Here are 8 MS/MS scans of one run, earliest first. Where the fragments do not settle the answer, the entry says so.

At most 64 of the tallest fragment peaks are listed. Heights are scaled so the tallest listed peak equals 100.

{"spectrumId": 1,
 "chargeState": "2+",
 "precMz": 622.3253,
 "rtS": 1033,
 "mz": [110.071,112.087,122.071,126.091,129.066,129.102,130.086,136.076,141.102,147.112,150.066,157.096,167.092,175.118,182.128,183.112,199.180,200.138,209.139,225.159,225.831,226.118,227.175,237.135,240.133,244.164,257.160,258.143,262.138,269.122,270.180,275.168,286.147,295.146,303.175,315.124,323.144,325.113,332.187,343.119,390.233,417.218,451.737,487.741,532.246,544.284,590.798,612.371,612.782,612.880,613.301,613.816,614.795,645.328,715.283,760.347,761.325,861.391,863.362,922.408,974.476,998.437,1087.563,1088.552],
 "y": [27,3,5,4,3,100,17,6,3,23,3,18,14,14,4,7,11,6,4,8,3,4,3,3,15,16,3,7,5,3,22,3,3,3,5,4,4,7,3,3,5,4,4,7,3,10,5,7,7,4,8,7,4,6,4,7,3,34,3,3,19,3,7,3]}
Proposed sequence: GVLLTDGS[-18.0106]EKDK 0.50; alternatively GVLLTDGSE[-18.0106]KDK 0.30; alternatively GVLLTD[-18.0106]GSEKDK 0.10
The doubt is over which residue is modified.
Peaks accounted for, assuming the first:
* 147.112 = y1 +K
* 262.138 = y2 +D
* 390.233 = y3 +K
* 760.347 = y7
* 861.391 = y8 +T
* 974.476 = y9 +L
* 487.741 = y9 2+
* 1087.563 = y10 +L
* 544.284 = y10 2+
* 157.096 = b2 +GV
* 270.180 = b3 +L
* 130.086 = y1-NH3
* 129.102 = a2
* 613.816 = parent-NH3 2+
* 199.180 = int. LL-CO
* 227.175 = int. LL
* 240.133 = int. EK-H2O
* 258.143 = int. EK

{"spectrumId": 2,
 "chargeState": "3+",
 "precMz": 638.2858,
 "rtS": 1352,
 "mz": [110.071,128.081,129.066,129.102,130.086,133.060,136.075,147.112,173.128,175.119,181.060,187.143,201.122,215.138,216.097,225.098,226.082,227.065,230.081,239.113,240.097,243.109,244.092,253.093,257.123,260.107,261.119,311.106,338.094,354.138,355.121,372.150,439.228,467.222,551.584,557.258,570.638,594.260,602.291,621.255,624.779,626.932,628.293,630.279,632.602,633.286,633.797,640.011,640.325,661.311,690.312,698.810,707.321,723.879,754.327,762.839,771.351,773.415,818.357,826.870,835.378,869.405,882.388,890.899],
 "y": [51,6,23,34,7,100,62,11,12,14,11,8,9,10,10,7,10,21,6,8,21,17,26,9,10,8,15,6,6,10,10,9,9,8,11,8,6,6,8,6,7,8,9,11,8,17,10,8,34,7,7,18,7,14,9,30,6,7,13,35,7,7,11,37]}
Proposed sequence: ITDHYKEYSQMQQQN 0.99
Peaks accounted for:
* 133.060 = y1 +N
* 261.119 = y2 +Q
* 215.138 = b2 +IT
* 467.222 = b4 +DH
* 633.286 = b10 2+
* 698.810 = b11 2+ +M
* 762.839 = b12 2+ +Q
* 826.870 = b13 2+ +Q
* 890.899 = b14 2+ +Q
* 243.109 = y2-H2O
* 244.092 = y2-NH3
* 372.150 = y3-NH3
* 869.405 = b7-H2O
* 624.779 = b10-NH3 2+
* 754.327 = b12-NH3 2+
* 818.357 = b13-NH3 2+
* 882.388 = b14-NH3 2+
* 187.143 = a2
* 439.228 = a4
* 216.097 = int. SQ
* 225.098 = int. DH-CO
* 253.093 = int. DH
* 257.123 = int. QQ
* 260.107 = int. QM
* 354.138 = int. TDH
* 110.071 = imm(H)
* 136.075 = imm(Y)

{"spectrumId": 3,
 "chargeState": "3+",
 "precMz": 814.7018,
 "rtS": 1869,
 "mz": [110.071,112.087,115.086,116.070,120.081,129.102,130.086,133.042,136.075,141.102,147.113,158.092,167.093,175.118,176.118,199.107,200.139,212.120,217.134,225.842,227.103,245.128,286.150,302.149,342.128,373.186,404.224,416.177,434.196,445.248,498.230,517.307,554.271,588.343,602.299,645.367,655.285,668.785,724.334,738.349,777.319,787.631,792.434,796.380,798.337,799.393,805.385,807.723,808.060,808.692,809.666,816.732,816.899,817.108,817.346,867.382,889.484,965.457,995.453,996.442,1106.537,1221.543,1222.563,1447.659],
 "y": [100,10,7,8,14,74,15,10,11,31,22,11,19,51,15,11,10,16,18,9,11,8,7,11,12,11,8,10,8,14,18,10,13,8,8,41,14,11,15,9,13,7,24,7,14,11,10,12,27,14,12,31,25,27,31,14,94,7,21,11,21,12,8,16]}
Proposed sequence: KSEAQH[+57.0215]EQPEDGC[+57.0215]PFGALTQR 0.55; alternatively KSE[+57.0215]AQHEQPEDGC[+57.0215]PFGALTQR 0.15
The doubt is over which residue is modified.
Peaks accounted for, assuming the first:
* 175.118 = y1 +R
* 404.224 = y3 +TQ
* 517.307 = y4 +L
* 588.343 = y5 +A
* 645.367 = y6 +G
* 792.434 = y7 +F
* 889.484 = y8 +P
* 445.248 = y8 2+
* 1106.537 = y10 +GC[+57.0215]
* 1447.659 = y13 +PED
* 724.334 = y13 2+
* 738.349 = b6
* 867.382 = b7 +E
* 434.196 = b7 2+
* 995.453 = b8 +Q
* 498.230 = b8 2+
* 1221.543 = b10 +PE
* 668.785 = b11 2+ +D
* 777.319 = b13 2+ +GC[+57.0215]
* 158.092 = y1-NH3
* 286.150 = y2-NH3
* 199.107 = b2-NH3
* 808.692 = parent-H2O 3+
* 217.134 = int. PF-CO
* 227.103 = int. PE
* 245.128 = int. PF
* 302.149 = int. PFG
* 342.128 = int. PED
* 373.186 = int. PFGA
* 416.177 = int. SEAQ
* 110.071 = imm(H)
* 112.087 = imm(R-NH3)
* 120.081 = imm(F)
* 133.042 = imm(C(cam))

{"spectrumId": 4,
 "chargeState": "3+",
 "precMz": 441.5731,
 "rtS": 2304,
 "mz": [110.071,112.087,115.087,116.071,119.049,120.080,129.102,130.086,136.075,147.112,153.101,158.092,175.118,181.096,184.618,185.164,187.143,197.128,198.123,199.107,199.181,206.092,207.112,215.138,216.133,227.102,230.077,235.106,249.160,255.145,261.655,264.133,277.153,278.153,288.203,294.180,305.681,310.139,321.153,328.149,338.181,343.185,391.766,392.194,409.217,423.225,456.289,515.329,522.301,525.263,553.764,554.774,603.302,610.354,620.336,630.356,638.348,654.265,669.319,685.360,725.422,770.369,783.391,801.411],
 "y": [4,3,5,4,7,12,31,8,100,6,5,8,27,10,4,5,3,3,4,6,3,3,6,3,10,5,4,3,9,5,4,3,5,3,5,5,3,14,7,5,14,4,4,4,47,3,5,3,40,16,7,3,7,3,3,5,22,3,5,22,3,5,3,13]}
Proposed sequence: SKT[-18.0106]PEIYLAYR 0.55; alternatively SKTPE[-18.0106]IYLAYR 0.25; alternatively S[-18.0106]KTPEIYLAYR 0.05
The doubt is over which residue is modified.
Peaks accounted for, assuming the first:
* 175.118 = y1 +R
* 338.181 = y2 +Y
* 409.217 = y3 +A
* 522.301 = y4 +L
* 261.655 = y4 2+
* 685.360 = y5 +Y
* 343.185 = y5 2+
* 216.133 = b2 +SK
* 525.263 = b5 +T[-18.0106]PE
* 638.348 = b6 +I
* 801.411 = b7 +Y
* 158.092 = y1-NH3
* 321.153 = y2-NH3
* 392.194 = y3-NH3
* 198.123 = b2-H2O
* 199.107 = b2-NH3
* 620.336 = b6-H2O
* 610.354 = a6
* 153.101 = int. T[-18.0106]P-CO
* 181.096 = int. T[-18.0106]P
* 207.112 = int. AY-CO
* 227.102 = int. PE
* 235.106 = int. AY
* 249.160 = int. IY-CO
* 277.153 = int. IY
* 310.139 = int. T[-18.0106]PE
* 423.225 = int. T[-18.0106]PEI
* 112.087 = imm(R-NH3)
* 136.075 = imm(Y)

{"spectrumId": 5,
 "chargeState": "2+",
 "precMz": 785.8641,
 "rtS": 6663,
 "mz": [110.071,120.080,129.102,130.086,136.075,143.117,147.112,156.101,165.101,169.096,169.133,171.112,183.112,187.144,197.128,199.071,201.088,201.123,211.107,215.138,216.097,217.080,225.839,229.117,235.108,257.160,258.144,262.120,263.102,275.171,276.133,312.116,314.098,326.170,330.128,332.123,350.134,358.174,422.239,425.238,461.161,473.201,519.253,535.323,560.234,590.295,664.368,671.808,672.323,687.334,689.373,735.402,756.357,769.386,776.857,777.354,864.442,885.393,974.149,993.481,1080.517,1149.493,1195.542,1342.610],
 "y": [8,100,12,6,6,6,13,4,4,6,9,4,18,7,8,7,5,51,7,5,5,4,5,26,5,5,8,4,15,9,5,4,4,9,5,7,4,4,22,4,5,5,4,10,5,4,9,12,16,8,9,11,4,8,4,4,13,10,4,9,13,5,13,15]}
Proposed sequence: EVFDSEEAEIFQK 0.99
Peaks accounted for:
* 147.112 = y1 +K
* 275.171 = y2 +Q
* 422.239 = y3 +F
* 535.323 = y4 +I
* 664.368 = y5 +E
* 735.402 = y6 +A
* 864.442 = y7 +E
* 993.481 = y8 +E
* 1080.517 = y9 +S
* 1195.542 = y10 +D
* 1342.610 = y11 +F
* 671.808 = y11 2+
* 229.117 = b2 +EV
* 1149.493 = b10
* 129.102 = y1-H2O
* 130.086 = y1-NH3
* 257.160 = y2-H2O
* 258.144 = y2-NH3
* 211.107 = b2-H2O
* 358.174 = b3-H2O
* 473.201 = b4-H2O
* 560.234 = b5-H2O
* 201.123 = a2
* 776.857 = parent-H2O 2+
* 777.354 = parent-NH3 2+
* 199.071 = int. SE-H2O
* 201.088 = int. EA
* 217.080 = int. SE
* 235.108 = int. FD-CO
* 263.102 = int. FD
* 276.133 = int. FQ
* 312.116 = int. EEA-H2O
* 330.128 = int. EEA
* 332.123 = int. FDS-H2O
* 350.134 = int. FDS
* 120.080 = imm(F)

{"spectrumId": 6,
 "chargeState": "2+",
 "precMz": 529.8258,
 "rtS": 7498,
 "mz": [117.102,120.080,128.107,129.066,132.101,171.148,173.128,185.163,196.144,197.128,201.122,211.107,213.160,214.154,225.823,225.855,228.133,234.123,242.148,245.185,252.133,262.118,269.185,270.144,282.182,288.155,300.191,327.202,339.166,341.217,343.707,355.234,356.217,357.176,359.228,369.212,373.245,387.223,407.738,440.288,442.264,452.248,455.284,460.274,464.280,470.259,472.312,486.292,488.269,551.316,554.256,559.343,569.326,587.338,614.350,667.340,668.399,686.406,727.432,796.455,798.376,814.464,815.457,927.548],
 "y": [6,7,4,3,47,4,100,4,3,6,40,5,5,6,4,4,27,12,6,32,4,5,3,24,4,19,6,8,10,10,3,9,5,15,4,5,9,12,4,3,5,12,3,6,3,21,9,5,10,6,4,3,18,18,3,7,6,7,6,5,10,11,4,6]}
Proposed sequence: SLSSLVVQLL 0.99
Peaks accounted for:
* 132.101 = y1 +L
* 245.185 = y2 +L
* 373.245 = y3 +Q
* 472.312 = y4 +V
* 201.122 = b2 +SL
* 288.155 = b3 +S
* 488.269 = b5 +SL
* 587.338 = b6 +V
* 686.406 = b7 +V
* 814.464 = b8 +Q
* 927.548 = b9 +L
* 355.234 = y3-H2O
* 356.217 = y3-NH3
* 455.284 = y4-NH3
* 270.144 = b3-H2O
* 357.176 = b4-H2O
* 470.259 = b5-H2O
* 569.326 = b6-H2O
* 668.399 = b7-H2O
* 796.455 = b8-H2O
* 173.128 = a2
* 460.274 = a5
* 559.343 = a6
* 185.163 = int. LV-CO
* 213.160 = int. LV
* 214.154 = int. QL-CO
* 228.133 = int. VQ
* 242.148 = int. QL
* 282.182 = int. SLV-H2O
* 300.191 = int. SLV
* 327.202 = int. VVQ
* 341.217 = int. VQL
* 387.223 = int. SSLV
* 440.288 = int. LVVQ

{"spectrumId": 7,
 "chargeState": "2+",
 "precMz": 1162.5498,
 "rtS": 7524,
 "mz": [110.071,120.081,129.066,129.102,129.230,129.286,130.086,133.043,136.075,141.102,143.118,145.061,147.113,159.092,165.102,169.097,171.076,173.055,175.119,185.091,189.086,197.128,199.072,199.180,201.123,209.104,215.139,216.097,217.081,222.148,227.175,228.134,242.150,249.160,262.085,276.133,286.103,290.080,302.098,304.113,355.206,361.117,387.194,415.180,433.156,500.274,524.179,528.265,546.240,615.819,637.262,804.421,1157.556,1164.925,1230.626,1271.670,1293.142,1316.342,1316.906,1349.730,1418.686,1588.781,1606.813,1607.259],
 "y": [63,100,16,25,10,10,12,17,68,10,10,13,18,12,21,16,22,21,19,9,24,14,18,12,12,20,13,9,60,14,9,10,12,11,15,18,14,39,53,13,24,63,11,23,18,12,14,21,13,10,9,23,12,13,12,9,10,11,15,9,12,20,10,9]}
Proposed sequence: C[+57.0215]EAYLVGLFEDTNLC[+57.0215]AIHAK 0.85
Peaks accounted for:
* 147.113 = y1 +K
* 355.206 = y3 +HA
* 1418.686 = y12
* 1588.781 = y14 +GL
* 290.080 = b2 +C[+57.0215]E
* 361.117 = b3 +A
* 524.179 = b4 +Y
* 637.262 = b5 +L
* 129.102 = y1-H2O
* 130.086 = y1-NH3
* 201.123 = y2-NH3
* 133.043 = a1
* 262.085 = a2
* 110.071 = imm(H)
* 120.081 = imm(F)
* 136.075 = imm(Y)

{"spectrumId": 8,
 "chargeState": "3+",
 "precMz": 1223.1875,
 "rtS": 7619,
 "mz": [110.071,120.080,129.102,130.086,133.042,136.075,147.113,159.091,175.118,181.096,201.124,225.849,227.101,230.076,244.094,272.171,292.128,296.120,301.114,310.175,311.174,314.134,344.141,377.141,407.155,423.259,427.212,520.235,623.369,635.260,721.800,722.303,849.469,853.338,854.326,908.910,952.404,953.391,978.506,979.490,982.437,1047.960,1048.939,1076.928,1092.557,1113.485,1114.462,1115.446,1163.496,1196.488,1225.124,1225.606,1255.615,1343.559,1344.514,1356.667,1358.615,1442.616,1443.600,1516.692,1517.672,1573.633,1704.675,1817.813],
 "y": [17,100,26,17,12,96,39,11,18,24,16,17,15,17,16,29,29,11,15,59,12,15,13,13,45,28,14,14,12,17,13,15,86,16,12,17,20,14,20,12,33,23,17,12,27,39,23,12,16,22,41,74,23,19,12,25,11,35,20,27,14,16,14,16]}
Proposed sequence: YQDIDSMVEDFVMMFNN[+0.9840]AC[+57.0215]TYNEPESLIYK 0.50; alternatively YQDIDSMVEDFVMMFN[+0.9840]NAC[+57.0215]TYNEPESLIYK 0.45
The doubt is over which residue is modified.
Peaks accounted for, assuming the first:
* 147.113 = y1 +K
* 310.175 = y2 +Y
* 423.259 = y3 +I
* 623.369 = y5 +SL
* 849.469 = y7 +PE
* 978.506 = y8 +E
* 1092.557 = y9 +N
* 1255.615 = y10 +Y
* 1356.667 = y11 +T
* 1516.692 = y12 +C[+57.0215]
* 908.910 = y15 2+ +NN[+0.9840]A
* 982.437 = y16 2+ +F
* 1047.960 = y17 2+ +M
* 1113.485 = y18 2+ +M
* 292.128 = b2 +YQ
* 407.155 = b3 +D
* 520.235 = b4 +I
* 635.260 = b5 +D
* 722.303 = b6 +S
* 853.338 = b7 +M
* 952.404 = b8 +V
* 1196.488 = b10 +ED
* 1343.559 = b11 +F
* 1442.616 = b12 +V
* 1573.633 = b13 +M
* 1704.675 = b14 +M
* 129.102 = y1-H2O
* 130.086 = y1-NH3
* 201.124 = int. SL
* 227.101 = int. EP
* 230.076 = int. NN[+0.9840]
* 244.094 = int. QD
* 296.120 = int. PES-H2O
* 301.114 = int. NN[+0.9840]A
* 314.134 = int. PES
* 120.080 = imm(F)
* 133.042 = imm(C(cam))
* 136.075 = imm(Y)

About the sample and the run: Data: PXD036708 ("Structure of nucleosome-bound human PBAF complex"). The analysed material came from Homo sapiens. The sample: strain: Expi293F; material: purified recombinant PBAF complex bound to acetylated nucleosome; treatment: DSS cross-linking with ADP-BeF3. The peptides come from proteins digested with trypsin. Peptides were fragmented with HCD and the spectra were recorded on Q Exactive.